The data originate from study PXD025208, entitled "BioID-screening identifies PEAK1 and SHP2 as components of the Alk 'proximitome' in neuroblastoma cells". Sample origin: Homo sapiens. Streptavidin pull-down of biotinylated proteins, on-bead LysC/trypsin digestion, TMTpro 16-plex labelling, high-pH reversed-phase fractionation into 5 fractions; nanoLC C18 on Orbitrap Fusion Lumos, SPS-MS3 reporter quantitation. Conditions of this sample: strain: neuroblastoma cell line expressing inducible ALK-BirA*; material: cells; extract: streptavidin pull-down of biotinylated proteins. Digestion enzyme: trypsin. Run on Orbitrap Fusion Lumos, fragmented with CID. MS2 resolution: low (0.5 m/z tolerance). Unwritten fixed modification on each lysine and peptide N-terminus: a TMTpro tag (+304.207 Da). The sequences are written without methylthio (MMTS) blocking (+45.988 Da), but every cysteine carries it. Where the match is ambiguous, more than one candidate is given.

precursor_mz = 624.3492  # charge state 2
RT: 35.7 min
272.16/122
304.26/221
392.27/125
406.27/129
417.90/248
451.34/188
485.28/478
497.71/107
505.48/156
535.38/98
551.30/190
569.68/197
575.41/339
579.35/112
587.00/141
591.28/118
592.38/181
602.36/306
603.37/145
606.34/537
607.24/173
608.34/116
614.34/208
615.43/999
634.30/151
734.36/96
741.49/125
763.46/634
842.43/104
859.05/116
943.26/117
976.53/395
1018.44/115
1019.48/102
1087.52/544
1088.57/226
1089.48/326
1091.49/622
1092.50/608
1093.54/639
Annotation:
* 272.16 = y2 +PR
* 485.28 = y5 +AAA
* 614.34 = y6 +E
* 842.43 = y8 +VE
* 406.27 = b1 +T
* 505.48 = b2 +V
* 634.30 = b3 +E
* 763.46 = b4 +E
* 976.53 = b7 +AAA
* 606.34 = a3
* 615.43 = p-H2O^2
Rank 1: TVEEAAAPR
Match confidence: 98%
Other candidates: n/a
Error: -0.3 ppm; Matched intensity: 37%; Source protein: Calcium/calmodulin-dependent protein kinase type IV (CAMK4, Q16566); Residues: 443-451; Measured neutral mass: 1246.684 Da